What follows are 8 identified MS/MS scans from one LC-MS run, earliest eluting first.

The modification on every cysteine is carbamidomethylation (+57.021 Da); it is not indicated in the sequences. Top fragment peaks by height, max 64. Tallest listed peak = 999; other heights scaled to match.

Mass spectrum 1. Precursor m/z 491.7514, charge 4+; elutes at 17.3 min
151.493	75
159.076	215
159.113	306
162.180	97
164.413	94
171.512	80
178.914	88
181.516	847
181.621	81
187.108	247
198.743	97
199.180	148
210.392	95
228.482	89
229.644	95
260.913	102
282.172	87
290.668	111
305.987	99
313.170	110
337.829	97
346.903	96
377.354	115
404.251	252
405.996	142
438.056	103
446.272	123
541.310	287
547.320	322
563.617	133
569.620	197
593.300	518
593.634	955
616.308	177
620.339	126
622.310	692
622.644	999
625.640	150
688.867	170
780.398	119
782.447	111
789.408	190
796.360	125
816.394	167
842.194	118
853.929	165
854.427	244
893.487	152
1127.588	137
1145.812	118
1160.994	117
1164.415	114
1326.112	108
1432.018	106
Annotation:
| m/z | ion |
|---|---|
| 159.113 | y3++ |
| 187.108 | b2 |
| 404.251 | y4 |
| 541.310 | y5 |
| 569.620 | y15+++ |
| 593.300 | y16+++ |
| 593.634 | y16+++ isotope |
| 620.339 | y11++ |
| 622.310 | y17+++ |
| 622.644 | y17+++ isotope |
| 688.867 | y12++ |
| 780.398 | y14-H2O++ |
| 782.447 | y7 |
| 789.408 | y14++ |
| 853.929 | y15++ |
| 854.427 | y15++ isotope |
| 893.487 | y8-H2O |
Assignment: VSAESNHLSQEQLHSVAK (confidence 99%)
Monoisotopic mass: 1962.9759 Da
Share of listed intensity explained: 53%
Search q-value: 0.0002
Observed mass: 1962.976 Da

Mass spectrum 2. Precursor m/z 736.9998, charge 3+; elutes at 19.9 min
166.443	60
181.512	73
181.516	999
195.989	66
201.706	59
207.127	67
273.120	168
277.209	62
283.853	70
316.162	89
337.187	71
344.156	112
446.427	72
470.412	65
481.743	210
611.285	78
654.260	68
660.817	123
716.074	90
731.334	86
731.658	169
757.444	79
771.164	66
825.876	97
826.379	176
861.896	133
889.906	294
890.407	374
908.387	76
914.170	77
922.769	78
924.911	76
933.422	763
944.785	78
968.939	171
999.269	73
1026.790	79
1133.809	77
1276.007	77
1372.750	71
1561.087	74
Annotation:
| m/z | ion |
|---|---|
| 273.120 | b3 |
| 316.162 | a4 |
| 344.156 | b4 |
| 481.743 | y9++ |
| 611.285 | y12++ |
| 660.817 | y13++ |
| 825.876 | y16++ |
| 826.379 | y16++ isotope |
| 889.906 | y18++ |
| 890.407 | y18++ isotope |
| 924.911 | y19-NH3++ |
| 933.422 | y19++ |
| 968.939 | y20++ |
Assignment: ASNASGANTDVSGDERPFGGGSR (confidence 90%)
Monoisotopic mass: 2207.9792 Da
Share of listed intensity explained: 47%
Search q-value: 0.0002
Observed mass: 2207.978 Da

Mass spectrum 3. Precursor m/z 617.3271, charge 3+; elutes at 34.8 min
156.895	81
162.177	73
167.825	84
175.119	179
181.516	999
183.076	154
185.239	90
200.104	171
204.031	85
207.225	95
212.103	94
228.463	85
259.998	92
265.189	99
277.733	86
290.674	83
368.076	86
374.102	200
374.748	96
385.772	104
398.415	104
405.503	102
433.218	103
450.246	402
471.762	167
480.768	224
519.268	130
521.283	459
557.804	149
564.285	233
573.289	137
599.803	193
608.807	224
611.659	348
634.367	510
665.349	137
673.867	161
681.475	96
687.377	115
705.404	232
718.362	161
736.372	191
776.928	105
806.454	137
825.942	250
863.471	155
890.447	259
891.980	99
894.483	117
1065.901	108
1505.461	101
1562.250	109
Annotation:
| m/z | ion |
|---|---|
| 175.119 | y1 |
| 183.076 | b2-NH3 |
| 200.104 | b2 |
| 212.103 | int(GPG) |
| 433.218 | y4-NH3 |
| 450.246 | y4 |
| 471.762 | y10-H2O++ |
| 480.768 | y10++ |
| 521.283 | y5 |
| 557.804 | y12++ |
| 564.285 | b6 |
| 573.289 | b13++ |
| 599.803 | b14-H2O++ |
| 608.807 | b14++ |
| 611.659 | precursor-NH3+++ |
| 634.367 | y6 |
| 705.404 | y7 |
| 718.362 | b8-H2O |
| 736.372 | b8 |
| 806.454 | y8 |
| 825.942 | y18++ |
| 863.471 | y9 |
| 890.447 | b10 |
Assignment: AQAGVHTAPGPGTALAGFAR (confidence 99%)
Monoisotopic mass: 1848.9595 Da
Share of listed intensity explained: 57%
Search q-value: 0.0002
Observed mass: 1848.959 Da

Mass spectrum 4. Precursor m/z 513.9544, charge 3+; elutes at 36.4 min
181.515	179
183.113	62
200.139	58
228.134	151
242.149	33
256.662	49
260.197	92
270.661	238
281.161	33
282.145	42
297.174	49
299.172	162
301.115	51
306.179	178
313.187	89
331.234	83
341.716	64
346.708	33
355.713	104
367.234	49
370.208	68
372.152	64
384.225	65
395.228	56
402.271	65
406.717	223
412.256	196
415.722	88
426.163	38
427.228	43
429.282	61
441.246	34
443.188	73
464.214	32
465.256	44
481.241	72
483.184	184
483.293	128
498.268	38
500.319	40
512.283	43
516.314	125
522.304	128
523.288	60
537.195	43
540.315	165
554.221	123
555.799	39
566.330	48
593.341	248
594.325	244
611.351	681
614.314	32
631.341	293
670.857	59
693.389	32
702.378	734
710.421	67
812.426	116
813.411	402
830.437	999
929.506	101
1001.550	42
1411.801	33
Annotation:
| m/z | ion |
|---|---|
| 200.139 | a2 |
| 228.134 | b2 |
| 242.149 | int(LQ) |
| 260.197 | y2 |
| 281.161 | b3-H2O |
| 282.145 | b3-NH3 |
| 299.172 | b3 |
| 301.115 | int(ADN) |
| 313.187 | int(ALQ) |
| 331.234 | y3 |
| 370.208 | int(AVQA) |
| 372.152 | int(ADNA) |
| 384.225 | int(ALQA) |
| 395.228 | b4-NH3 |
| 402.271 | y4 |
| 406.717 | y8-H2O++ |
| 412.256 | b4 |
| 415.722 | y8++ |
| 427.228 | int(QAVQ) |
| 465.256 | y9++ |
| 516.314 | y5 |
| 522.304 | b5-H2O |
| 523.288 | b5-NH3 |
| 540.315 | b5 |
| 555.799 | y11-H2O++ |
| 593.341 | b6-H2O |
| 594.325 | b6-NH3 |
| 611.351 | b6 |
| 614.314 | y6-NH3 |
| 631.341 | y6 |
| 693.389 | b7-NH3 |
| 702.378 | y7 |
| 710.421 | b7 |
| 812.426 | y8-H2O |
| 813.411 | y8-NH3 |
| 830.437 | y8 |
| 929.506 | y9 |
| 1411.801 | y14 |
Assignment: QVALQAVQADNAALK (confidence 99%)
Monoisotopic mass: 1538.8417 Da
Share of listed intensity explained: 75%
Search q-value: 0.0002
Observed mass: 1538.841 Da

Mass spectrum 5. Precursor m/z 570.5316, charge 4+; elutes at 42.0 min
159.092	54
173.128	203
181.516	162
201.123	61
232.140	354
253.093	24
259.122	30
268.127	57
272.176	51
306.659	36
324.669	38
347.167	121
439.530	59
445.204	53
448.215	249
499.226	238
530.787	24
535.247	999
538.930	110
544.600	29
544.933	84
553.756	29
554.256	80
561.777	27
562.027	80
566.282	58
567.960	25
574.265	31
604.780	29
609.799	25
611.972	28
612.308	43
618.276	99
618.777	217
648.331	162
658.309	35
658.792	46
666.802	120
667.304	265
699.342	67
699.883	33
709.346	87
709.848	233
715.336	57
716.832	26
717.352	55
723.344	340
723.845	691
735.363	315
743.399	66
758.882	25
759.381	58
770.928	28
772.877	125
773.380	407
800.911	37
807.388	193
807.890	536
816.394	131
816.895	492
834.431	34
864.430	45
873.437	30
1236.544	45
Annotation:
| m/z | ion |
|---|---|
| 159.092 | imm. W |
| 173.128 | int(SI-CO) |
| 201.123 | int(SI) |
| 232.140 | y2 |
| 253.093 | int(DH) |
| 259.122 | y5-H2O++ |
| 268.127 | y5++ |
| 272.176 | a2 |
| 324.669 | y6++ |
| 347.167 | y3 |
| 448.215 | y4 |
| 535.247 | y5 |
| 544.600 | b14+++ |
| 553.756 | b9++ |
| 618.276 | b10++ |
| 648.331 | y6 |
| 666.802 | b11++ |
| 717.352 | y7-H2O |
| 723.344 | b12++ |
| 735.363 | y7 |
| 772.877 | b13++ |
| 807.388 | b14-H2O++ |
| 816.394 | b14++ |
| 834.431 | y8 |
| 864.430 | y16++ |
Assignment: WLDHGPERDEPLVSISTDGR (confidence 99%)
Monoisotopic mass: 2278.0978 Da
Share of listed intensity explained: 46%
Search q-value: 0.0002
Observed mass: 2278.097 Da

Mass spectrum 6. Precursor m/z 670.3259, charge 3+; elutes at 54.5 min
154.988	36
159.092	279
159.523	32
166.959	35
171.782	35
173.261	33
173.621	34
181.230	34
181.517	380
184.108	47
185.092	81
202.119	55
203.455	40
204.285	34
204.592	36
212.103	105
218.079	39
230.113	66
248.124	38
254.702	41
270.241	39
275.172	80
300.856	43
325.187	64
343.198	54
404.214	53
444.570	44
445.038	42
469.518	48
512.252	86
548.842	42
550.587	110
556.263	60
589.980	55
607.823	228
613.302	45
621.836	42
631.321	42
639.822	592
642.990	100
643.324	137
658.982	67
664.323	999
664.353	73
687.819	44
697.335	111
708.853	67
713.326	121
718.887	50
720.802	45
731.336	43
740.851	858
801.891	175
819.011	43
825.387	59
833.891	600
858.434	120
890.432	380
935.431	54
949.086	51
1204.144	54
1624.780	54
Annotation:
| m/z | ion |
|---|---|
| 159.092 | imm. W |
| 202.119 | a2 |
| 212.103 | b2-H2O |
| 230.113 | b2 |
| 275.172 | y3 |
| 325.187 | b3-H2O |
| 343.198 | b3 |
| 404.214 | y4 |
| 512.252 | b4-NH3 |
| 556.263 | y14+++ |
| 607.823 | y11-CH4SO++ |
| 639.822 | y11++ |
| 664.323 | precursor-H2O+++ |
| 697.335 | y12++ |
| 708.853 | y13-CH4SO++ |
| 713.326 | b6-H2O |
| 731.336 | b6 |
| 740.851 | y13++ |
| 801.891 | y14-CH4SO++ |
| 833.891 | y14++ |
| 858.434 | y15-CH4SO++ |
| 890.432 | y15++ |
Assignment: QTLWSDIRTDIM[+15.9949]EEGAK (confidence 90%)
Monoisotopic mass: 2007.9572 Da
Share of listed intensity explained: 69%
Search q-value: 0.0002
Observed mass: 2007.956 Da

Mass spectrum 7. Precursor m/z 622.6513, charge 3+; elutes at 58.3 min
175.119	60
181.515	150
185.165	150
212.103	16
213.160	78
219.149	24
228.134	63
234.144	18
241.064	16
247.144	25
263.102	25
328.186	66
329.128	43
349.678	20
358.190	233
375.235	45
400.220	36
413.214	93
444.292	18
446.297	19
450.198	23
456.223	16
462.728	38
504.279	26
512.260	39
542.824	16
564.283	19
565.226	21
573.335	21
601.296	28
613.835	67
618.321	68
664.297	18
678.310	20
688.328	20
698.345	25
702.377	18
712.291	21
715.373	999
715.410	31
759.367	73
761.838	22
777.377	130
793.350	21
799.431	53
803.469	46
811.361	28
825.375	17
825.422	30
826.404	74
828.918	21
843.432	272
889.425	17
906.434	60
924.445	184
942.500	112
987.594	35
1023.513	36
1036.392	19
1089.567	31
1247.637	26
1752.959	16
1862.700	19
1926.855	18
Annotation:
| m/z | ion |
|---|---|
| 175.119 | y1 |
| 185.165 | a2 |
| 212.103 | int(PN) |
| 213.160 | b2 |
| 219.149 | int(FV-CO) |
| 228.134 | int(VQ) |
| 247.144 | int(FV) |
| 263.102 | int(DF) |
| 328.186 | b3 |
| 349.678 | y6-NH3++ |
| 358.190 | y6++ |
| 375.235 | y3 |
| 413.214 | y7-H2O++ |
| 504.279 | y4 |
| 601.296 | b6-H2O |
| 618.321 | y5 |
| 688.328 | b7-H2O |
| 698.345 | y6-NH3 |
| 715.373 | y6 |
| 759.367 | b8-H2O |
| 777.377 | b8 |
| 825.422 | y7-H2O |
| 826.404 | y7-NH3 |
| 843.432 | y7 |
| 906.434 | b9-H2O |
| 924.445 | b9 |
| 942.500 | y8 |
| 1023.513 | b10 |
| 1089.567 | y9 |
| 1247.637 | y11 |
Assignment: VLDFGSSAFVQPNETVR (confidence 99%)
Monoisotopic mass: 1864.9319 Da
Share of listed intensity explained: 76%
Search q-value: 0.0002
Observed mass: 1864.932 Da
Probable second peptide in the scan: LAECFTFSNPEEVVAR (3+), giving y4 444.292, y5 573.335, y6 702.377, y7 799.431

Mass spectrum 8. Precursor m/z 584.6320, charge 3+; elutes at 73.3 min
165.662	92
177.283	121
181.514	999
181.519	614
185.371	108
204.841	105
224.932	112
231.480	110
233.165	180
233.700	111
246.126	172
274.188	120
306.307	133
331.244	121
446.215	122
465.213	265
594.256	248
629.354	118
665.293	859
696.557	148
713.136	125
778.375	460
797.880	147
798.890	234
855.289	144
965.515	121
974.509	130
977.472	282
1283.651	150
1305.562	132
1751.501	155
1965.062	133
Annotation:
| m/z | ion |
|---|---|
| 465.213 | y4 |
| 594.256 | y5 |
| 665.293 | y6 |
| 778.375 | y7 |
| 974.509 | b9 |
| 977.472 | y9 |
Assignment: AAVFICLAQIAEGCTK (confidence 90%)
Monoisotopic mass: 1750.8746 Da
Share of listed intensity explained: 32%
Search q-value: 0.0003
Observed mass: 1750.874 Da

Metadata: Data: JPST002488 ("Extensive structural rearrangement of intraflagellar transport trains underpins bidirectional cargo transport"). Derived from Chlamydomonas reinhardtii. Peptides were produced with trypsin as the protease. Data were collected on Orbitrap Eclipse.